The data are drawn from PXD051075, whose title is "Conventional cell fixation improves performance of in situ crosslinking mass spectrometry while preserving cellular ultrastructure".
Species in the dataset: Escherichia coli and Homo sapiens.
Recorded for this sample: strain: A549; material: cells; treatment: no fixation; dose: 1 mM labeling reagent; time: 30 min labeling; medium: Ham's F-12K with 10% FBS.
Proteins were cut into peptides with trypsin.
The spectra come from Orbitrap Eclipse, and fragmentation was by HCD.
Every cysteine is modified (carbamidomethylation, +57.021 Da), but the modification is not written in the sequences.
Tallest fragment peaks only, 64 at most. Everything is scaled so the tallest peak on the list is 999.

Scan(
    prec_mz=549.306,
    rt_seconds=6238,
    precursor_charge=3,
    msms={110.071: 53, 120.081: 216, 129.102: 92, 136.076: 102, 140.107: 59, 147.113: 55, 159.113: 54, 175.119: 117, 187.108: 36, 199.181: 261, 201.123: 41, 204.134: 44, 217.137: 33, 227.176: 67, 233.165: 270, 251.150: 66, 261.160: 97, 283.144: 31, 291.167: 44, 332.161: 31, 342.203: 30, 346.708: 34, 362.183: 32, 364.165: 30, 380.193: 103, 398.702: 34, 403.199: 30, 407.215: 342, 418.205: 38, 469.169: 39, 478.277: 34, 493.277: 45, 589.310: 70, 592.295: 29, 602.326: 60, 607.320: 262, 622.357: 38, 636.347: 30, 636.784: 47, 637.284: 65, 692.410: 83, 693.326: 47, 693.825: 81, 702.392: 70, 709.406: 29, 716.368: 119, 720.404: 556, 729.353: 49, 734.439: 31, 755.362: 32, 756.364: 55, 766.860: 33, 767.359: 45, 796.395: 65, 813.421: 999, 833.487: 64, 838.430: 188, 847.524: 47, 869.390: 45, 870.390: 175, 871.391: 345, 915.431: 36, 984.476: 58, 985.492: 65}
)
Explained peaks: 175.119 y1, 418.205 y3, 602.326 y4, 716.368 y5, 813.421 y6, 407.215 y6++, 702.392 y11++, 380.193 b3, 493.277 b4, 607.320 b5, 720.404 b6, 833.487 b7, 796.395 y6-NH3, 398.702 y6-NH3++, 362.183 b3-H2O, 589.310 b5-H2O, 692.410 a6, 199.181 internal-LI-CO, 227.176 internal-LI, 251.150 internal-LH, 478.277 internal-LHIN, 110.071 imm. H
Peptide candidates: {"ELHINLIPNK[Propionyl]QDR": "fairly high"}
Molecular formula: C72H120N22O22
Bond coverage: 10 of 12
Protein: Heat shock protein HSP 90-alpha (HSP90AA1, P07900)
Precursor neutral mass: 1644.896 Da